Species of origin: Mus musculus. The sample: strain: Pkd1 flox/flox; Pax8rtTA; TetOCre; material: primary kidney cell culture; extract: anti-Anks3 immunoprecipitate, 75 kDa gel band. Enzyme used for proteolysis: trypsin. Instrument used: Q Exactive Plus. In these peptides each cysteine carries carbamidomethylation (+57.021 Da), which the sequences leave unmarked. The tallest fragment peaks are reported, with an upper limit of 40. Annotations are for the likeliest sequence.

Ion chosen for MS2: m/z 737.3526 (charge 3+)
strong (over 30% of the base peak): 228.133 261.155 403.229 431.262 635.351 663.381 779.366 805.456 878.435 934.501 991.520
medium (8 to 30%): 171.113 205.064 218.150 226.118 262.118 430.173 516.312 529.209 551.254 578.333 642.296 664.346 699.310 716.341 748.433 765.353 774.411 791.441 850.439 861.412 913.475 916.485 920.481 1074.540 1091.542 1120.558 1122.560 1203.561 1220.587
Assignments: 261.16 -> y2; 431.26 -> y4; 578.33 -> y5; 635.35 -> y6; 748.43 -> y7; 805.46 -> y8; 403.23 -> y8²⁺; 934.50 -> y9; 1122.56 -> y11; 171.11 -> b2; 228.13 -> b3; 716.34 -> b8; 916.49 -> y9-H2O; 529.21 -> b6-NH3; 642.30 -> b7-NH3; 699.31 -> b8-NH3; 205.06 -> internal GM[+15.9949]; 226.12 -> internal GPA; 262.12 -> internal GFG; 430.17 -> internal PAGM[+15.9949]G
Possible sequences:
  GIGM[+15.9949]GNLGPAGM[+15.9949]GMEGIGFGINK, probability 0.95
PTMs: oxidation on M4 and oxidation on M12
Calculated monoisotopic mass: 2209.0330 Da
Mass error: +1.4 ppm
Intensity explained: 54%
Backbone bonds with an ion: 11 of 22
Protein: Heterogeneous nuclear ribonucleoprotein M (Hnrnpm, Q9D0E1)
Residues: 322-344
Protein's organism: Mus musculus
Order not shown by the fragments: G1-I2, M4-G8, P9-M12, G13-M14, G20-I21, N22-K23